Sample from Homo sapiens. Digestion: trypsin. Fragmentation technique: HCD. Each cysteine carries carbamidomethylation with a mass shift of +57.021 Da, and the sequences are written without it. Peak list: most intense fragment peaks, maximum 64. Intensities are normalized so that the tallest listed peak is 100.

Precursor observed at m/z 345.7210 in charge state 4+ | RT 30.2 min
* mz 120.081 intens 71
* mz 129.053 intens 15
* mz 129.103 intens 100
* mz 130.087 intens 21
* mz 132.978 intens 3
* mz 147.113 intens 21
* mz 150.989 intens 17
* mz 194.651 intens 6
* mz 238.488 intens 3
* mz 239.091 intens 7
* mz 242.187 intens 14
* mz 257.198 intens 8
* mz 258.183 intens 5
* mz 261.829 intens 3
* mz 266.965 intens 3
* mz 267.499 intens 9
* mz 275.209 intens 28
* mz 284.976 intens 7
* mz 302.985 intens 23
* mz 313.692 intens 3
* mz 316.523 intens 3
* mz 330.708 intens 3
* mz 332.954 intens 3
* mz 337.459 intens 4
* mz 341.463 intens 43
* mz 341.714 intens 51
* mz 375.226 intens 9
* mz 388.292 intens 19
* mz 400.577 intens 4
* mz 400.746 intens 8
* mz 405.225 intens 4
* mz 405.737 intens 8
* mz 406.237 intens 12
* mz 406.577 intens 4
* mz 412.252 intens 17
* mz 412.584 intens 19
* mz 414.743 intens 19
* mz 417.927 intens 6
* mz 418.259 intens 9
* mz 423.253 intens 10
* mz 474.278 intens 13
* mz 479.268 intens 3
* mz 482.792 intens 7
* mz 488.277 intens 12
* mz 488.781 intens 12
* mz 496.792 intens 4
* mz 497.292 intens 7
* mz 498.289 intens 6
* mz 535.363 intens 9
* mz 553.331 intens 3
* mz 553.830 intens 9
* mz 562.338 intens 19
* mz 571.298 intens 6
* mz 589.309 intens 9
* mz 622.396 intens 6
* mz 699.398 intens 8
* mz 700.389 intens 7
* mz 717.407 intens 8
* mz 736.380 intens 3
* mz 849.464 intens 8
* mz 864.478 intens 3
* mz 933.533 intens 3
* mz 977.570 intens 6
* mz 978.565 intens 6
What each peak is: 120.081 (immonium F) | 129.103 (b(2)++) | 130.087 (y(1)-NH3+) | 147.113 (y(1)+) | 194.651 (y(3)++) | 242.187 (LK internal) | 257.198 (b(2)+) | 258.183 (y(2)-NH3+) | 275.209 (y(2)+) | 341.463 (parent-NH3++++) | 341.714 (parent-NH3++++ iso1) | 375.226 (y(9)+++) | 388.292 (y(3)+) | 405.225 (FRT internal) | 414.743 (b(7)-NH3++) | 417.927 (y(10)+++) | 418.259 (y(10)+++ iso1) | 423.253 (b(7)++) | 488.277 (b(8)-NH3++) | 488.781 (b(8)-NH3++ iso1) | 496.792 (b(8)++) | 535.363 (y(4)+) | 553.331 (b(9)++) | 553.830 (y(9)-NH3++) | 562.338 (y(9)++) | 622.396 (y(5)+)
Peptide matches:
* KKFRTPSFLKK [0.99]
Elemental formula: C66H110N18O14
Monoisotopic mass: 1378.8449 Da
Share of listed intensity explained: 65%
Bonds covered: 7 of 10
Measured neutral mass: 1378.855 Da